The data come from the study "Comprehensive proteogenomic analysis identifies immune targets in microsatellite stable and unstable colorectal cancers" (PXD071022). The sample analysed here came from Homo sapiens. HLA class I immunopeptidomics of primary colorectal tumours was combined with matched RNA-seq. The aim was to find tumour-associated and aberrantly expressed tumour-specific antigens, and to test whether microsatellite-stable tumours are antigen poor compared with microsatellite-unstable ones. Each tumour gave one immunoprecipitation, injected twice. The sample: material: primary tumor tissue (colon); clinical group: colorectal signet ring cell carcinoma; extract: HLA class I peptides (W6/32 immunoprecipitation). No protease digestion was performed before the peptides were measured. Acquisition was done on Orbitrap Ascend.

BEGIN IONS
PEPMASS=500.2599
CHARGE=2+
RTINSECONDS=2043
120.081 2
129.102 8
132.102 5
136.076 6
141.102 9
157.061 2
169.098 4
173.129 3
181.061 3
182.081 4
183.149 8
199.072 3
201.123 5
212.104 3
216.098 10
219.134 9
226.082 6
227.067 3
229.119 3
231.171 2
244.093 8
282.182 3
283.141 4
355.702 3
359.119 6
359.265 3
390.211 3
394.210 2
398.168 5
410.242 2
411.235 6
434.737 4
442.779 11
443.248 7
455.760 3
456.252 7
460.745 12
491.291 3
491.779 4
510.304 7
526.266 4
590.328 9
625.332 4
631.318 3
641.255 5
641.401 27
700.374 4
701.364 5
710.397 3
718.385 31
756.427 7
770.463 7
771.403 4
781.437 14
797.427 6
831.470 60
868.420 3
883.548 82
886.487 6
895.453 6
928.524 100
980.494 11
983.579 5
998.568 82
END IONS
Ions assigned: 132.102 is y1 | 231.171 is y2 | 359.265 is y3 | 641.401 is y6 | 756.427 is y7 | 244.093 is b2 | 359.119 is b3 | 641.255 is b6 | 868.420 is b8 | 226.082 is b2-H2O | 227.067 is b2-NH3 | 216.098 is a2
Matches:
  NEDPNAKVI [good]
Mods: none
Elemental formula: C42H70N12O16
Theoretical neutral mass: 998.5033 Da
Precursor mass error: +2.0 ppm
Bonds covered: 5 of 8
Measured neutral mass: 998.505 Da
Residues the ladder does not order: N1-E2, P4-A6
Probable co-eluting peptide: APLQRSQSL, charge 2, m/z 500.28; its peaks: 169.098 is b2 | 219.134 is y2 | 282.182 is b3 | 410.242 is b4 | 590.328 is y5 | 718.385 is y6 | 781.437 is b7 | 831.470 is y7 | 928.524 is y8